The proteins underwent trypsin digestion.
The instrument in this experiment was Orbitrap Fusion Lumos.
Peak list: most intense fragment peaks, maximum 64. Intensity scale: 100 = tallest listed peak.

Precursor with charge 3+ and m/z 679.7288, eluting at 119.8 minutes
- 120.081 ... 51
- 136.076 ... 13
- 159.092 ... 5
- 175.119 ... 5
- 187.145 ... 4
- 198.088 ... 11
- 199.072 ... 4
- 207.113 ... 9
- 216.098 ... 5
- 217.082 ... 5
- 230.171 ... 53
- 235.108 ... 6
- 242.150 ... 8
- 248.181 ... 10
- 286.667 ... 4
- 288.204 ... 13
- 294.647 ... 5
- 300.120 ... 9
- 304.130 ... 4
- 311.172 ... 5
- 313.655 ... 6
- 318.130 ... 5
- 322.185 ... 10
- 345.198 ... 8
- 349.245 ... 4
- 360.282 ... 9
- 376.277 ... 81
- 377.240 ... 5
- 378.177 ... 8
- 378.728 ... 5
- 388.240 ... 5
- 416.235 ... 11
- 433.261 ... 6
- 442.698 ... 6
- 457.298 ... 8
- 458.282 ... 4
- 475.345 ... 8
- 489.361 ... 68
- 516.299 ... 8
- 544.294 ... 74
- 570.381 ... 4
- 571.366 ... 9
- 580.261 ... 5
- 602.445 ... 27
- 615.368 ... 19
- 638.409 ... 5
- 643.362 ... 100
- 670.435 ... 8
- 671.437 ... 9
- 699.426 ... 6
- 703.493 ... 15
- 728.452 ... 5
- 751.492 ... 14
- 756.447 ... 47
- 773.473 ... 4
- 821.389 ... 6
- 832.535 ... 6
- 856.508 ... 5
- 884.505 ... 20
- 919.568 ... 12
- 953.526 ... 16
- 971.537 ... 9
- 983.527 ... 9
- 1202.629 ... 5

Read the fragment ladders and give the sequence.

Precursor at m/z 679.7288 and 3+, hence neutral mass 2036.165 Da.

y series, C-terminal end first, starting from the mass of water plus a proton (19.018):
y1 376.277: +357.259 = K(+229.16)
y2 489.361: +113.084 = L/I
y3 602.445: +113.084 = L/I
y4 703.493: +101.048 = T
y5 832.535: +129.042 = E
y6 919.568: +87.033 = S
Mass difference, last y ion to MH+: 1117.60 = unidentified residues

b series, N-terminal end first, starting from the mass of a proton (1.007):
b1 345.198: +344.191 = D with the terminal +229.16
b2 416.235: +71.037 = A
b3 544.294: +128.059 = Q
b4 643.362: +99.068 = V
b5 756.447: +113.085 = L/I
b6 884.505: +128.058 = Q
b7 971.537: +87.032 = S

Across the two ladders, b 971.537 to the complement of y 919.568: 147.07 = F

The peptide assignment is (tmt)-DAQVLQSFSETLLK(tmt), for which the calculated mass is 2036.156 Da. Caveat: nothing in these steps tells L from I.

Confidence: secure, 99%
Identified fragments:
immonium F: 120.081
QS-18 internal: 198.088
SE-18 internal: 199.072
SF-28 internal: 207.113
QS internal: 216.098
SE internal: 217.082
intact tag: 230.171
SF internal: 235.108
LQ internal: 242.150
SET-18 internal: 300.120
SET internal: 318.130
b1: 345.198
y1: 376.277
a2: 388.240
b2: 416.235
y2: 489.361
a3: 516.299
b3: 544.294
y3: 602.445
a4: 615.368
b4: 643.362
y4: 703.493
a5: 728.452
b5: 756.447
y5: 832.535
a6: 856.508
b6: 884.505
y6: 919.568
b7-18: 953.526
b7: 971.537